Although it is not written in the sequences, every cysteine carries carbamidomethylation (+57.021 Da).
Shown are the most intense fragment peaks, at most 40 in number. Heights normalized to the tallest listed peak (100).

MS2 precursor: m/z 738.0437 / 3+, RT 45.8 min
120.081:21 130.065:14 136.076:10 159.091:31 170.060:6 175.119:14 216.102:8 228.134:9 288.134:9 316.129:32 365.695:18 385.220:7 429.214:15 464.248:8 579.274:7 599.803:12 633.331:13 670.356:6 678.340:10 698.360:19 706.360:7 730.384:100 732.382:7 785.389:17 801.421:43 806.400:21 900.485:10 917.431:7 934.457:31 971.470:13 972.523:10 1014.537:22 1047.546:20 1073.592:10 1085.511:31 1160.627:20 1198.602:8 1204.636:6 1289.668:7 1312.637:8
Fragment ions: {"y1": 175.12, "y6": 633.33, "y7": 730.38, "y7 2+": 365.70, "y8": 801.42, "y9": 900.49, "y10": 1014.54, "b3": 385.22, "b6": 698.36, "b7": 785.39, "b8": 971.47, "b9": 1085.51, "b10": 1198.60, "b10 2+": 599.80, "b11": 1312.64, "b12 2+": 706.36, "internal-NI": 228.13, "imm W": 159.09}
Putative peptide: RLDQGQSWNINVAPGTTQAR
Match confidence: 99%
Not ruled out: none
Mods: none
Formula: C93H150N32O31
Mass error: -2.4 ppm
Bond coverage: 11 of 19
Protein: Thaumatin-like protein (E3SU11)
Protein positions: 48-67
Protein's organism: Olea europaea
Precursor neutral mass: 2211.109 Da

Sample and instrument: Sample organism: Olea europaea subsp. europaea. Recorded for this sample: strain: cultivar Galega vulgar, embryogenic line; material: conditioned culture medium (secretome). The peptides come from proteins digested with trypsin. The spectra were recorded on Orbitrap Exploris 240.